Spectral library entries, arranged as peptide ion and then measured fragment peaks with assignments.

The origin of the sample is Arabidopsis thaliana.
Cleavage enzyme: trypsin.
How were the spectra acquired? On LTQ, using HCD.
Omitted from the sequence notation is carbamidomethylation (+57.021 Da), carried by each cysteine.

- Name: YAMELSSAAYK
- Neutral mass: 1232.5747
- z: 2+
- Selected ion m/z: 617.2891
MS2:
1) {101.071, 0.158}
2) {104.053, 0.228} (immonium M)
3) {120.081, 0.243}
4) {127.086, 0.333}
5) {129.102, 0.353} (y1-18)
6) {130.086, 0.194} (y1-17)
7) {136.075, 1.000} (immonium Y)
8) {147.112, 0.493} (y1)
9) {175.090, 0.344}
10) {175.118, 0.305}
11) {199.180, 0.352}
12) {200.139, 0.212}
13) {203.084, 0.177}
14) {207.112, 0.694} (a2)
15) {215.138, 0.157}
16) {227.175, 0.177}
17) {235.107, 0.555} (b2)
18) {243.131, 0.146}
19) {245.076, 0.245}
20) {260.196, 0.167}
21) {261.090, 0.182}
22) {303.176, 0.263}
23) {317.217, 0.227}
24) {318.111, 0.207}
25) {357.173, 0.144}
26) {358.159, 0.176}
27) {417.220, 0.272}
28) {488.257, 0.481}
29) {572.763, 0.158}
30) {601.341, 0.426}
31) {626.314, 0.246} (y6)
32) {631.302, 0.329}
33) {672.379, 0.612}
34) {739.397, 0.258} (y7)
35) {778.371, 0.137}
36) {785.461, 0.189}
37) {868.442, 0.217} (y8)
38) {999.478, 0.247} (y9)
39) {1008.459, 0.159}
40) {1029.530, 0.149}
$$$$
Conf.: 90%

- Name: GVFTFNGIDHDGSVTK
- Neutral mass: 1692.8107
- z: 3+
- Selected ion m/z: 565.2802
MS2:
1) {102.055, 0.068}
2) {110.071, 0.121} (immonium H)
3) {120.081, 1.000} (immonium F)
4) {129.102, 0.801} (a2)
5) {130.086, 0.100} (y1-17)
6) {136.075, 0.229}
7) {147.113, 0.192} (y1)
8) {157.097, 0.161} (b2)
9) {159.091, 0.071}
10) {171.113, 0.067} (internal GI)
11) {173.128, 0.113} (internal VT-28)
12) {175.119, 0.079}
13) {176.107, 0.089}
14) {183.149, 0.106}
15) {185.164, 0.125}
16) {199.180, 0.094}
17) {201.123, 0.150} (internal VT)
18) {211.144, 0.103}
19) {213.160, 0.067}
20) {215.138, 0.072}
21) {221.128, 0.294} (internal FT-28)
22) {229.117, 0.098} (internal ID)
23) {229.154, 0.360}
24) {233.164, 0.064}
25) {234.144, 0.064}
26) {243.132, 0.071}
27) {247.110, 0.083}
28) {248.160, 0.115} (y2)
29) {249.123, 0.169} (internal FT)
30) {303.203, 0.068}
31) {459.281, 0.122}
32) {514.753, 0.065} (y10(2+))
33) {571.776, 0.066} (y11(2+))
34) {572.270, 0.097}
35) {594.335, 0.076}
36) {628.302, 0.068}
37) {645.309, 0.118} (y12(2+))
38) {695.833, 0.072} (y13(2+))
39) {696.333, 0.081} (y13(2+) iso1)
40) {858.390, 0.068} (y8)
$$$$
Conf.: 99%

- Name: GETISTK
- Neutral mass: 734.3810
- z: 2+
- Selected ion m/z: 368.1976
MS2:
1) {101.071, 0.096}
2) {102.055, 0.169} (immonium E)
3) {110.072, 0.130}
4) {112.087, 0.082}
5) {116.071, 0.174}
6) {120.081, 0.153}
7) {124.039, 0.113}
8) {126.055, 0.076}
9) {129.102, 0.396} (y1-18)
10) {130.086, 0.157} (y1-17)
11) {141.066, 0.466}
12) {147.113, 0.283} (y1)
13) {158.092, 0.684}
14) {159.076, 0.563} (a2)
15) {171.076, 0.146}
16) {175.119, 0.454}
17) {182.129, 1.000}
18) {183.112, 0.290}
19) {187.071, 0.338} (b2)
20) {187.107, 0.100}
21) {187.144, 0.172}
22) {200.139, 0.214}
23) {210.123, 0.632}
24) {215.138, 0.106}
25) {227.150, 0.281}
26) {248.160, 0.212} (y2)
27) {269.123, 0.094}
28) {297.192, 0.217}
29) {306.159, 0.418}
30) {324.202, 0.161}
31) {325.184, 0.084}
32) {335.192, 0.541} (y3)
33) {359.169, 0.459}
34) {405.226, 0.211}
35) {448.280, 0.131} (y4)
36) {489.210, 0.077}
37) {507.222, 0.096}
38) {520.253, 0.192}
39) {549.325, 0.397} (y5)
40) {607.287, 0.120}
$$$$
Conf.: 99%

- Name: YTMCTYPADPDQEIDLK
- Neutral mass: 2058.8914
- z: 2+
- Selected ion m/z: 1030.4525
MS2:
1) {104.053, 0.162} (immonium M)
2) {129.102, 0.077} (y1-18)
3) {133.043, 0.094} (immonium C(cam))
4) {136.075, 0.157} (immonium Y)
5) {147.112, 0.087} (y1)
6) {204.086, 0.126}
7) {237.123, 0.131} (a2)
8) {244.074, 0.087} (internal CT-18)
9) {247.107, 0.254} (b2-18)
10) {260.195, 0.139} (y2)
11) {262.085, 0.097} (internal CT)
12) {265.118, 0.225} (b2)
13) {292.077, 0.143} (internal MC)
14) {302.118, 0.091}
15) {375.115, 0.142} (internal TMC-18)
16) {375.224, 0.127} (y3)
17) {378.148, 0.224} (b3-18)
18) {393.124, 0.143} (internal TMC)
19) {396.158, 0.080} (b3)
20) {407.136, 0.113} (internal CTY-18)
21) {410.171, 0.077}
22) {425.148, 0.099} (internal CTY)
23) {428.181, 0.073}
24) {470.188, 0.095} (internal PDQE)
25) {511.225, 0.072}
26) {548.217, 0.108}
27) {583.272, 0.080} (internal PDQEI)
28) {639.224, 0.148} (b5-18)
29) {698.296, 0.145} (internal PDQEID)
30) {745.405, 0.138} (y6)
31) {753.306, 0.102}
32) {802.290, 0.096} (b6-18)
33) {866.386, 0.081}
34) {957.487, 0.774} (y8)
35) {981.417, 0.189}
36) {1072.513, 0.099} (y9)
37) {1094.495, 0.078}
38) {1240.603, 1.000} (y11)
39) {1403.666, 0.149} (y12)
40) {1504.739, 0.079}
$$$$
Conf.: 99%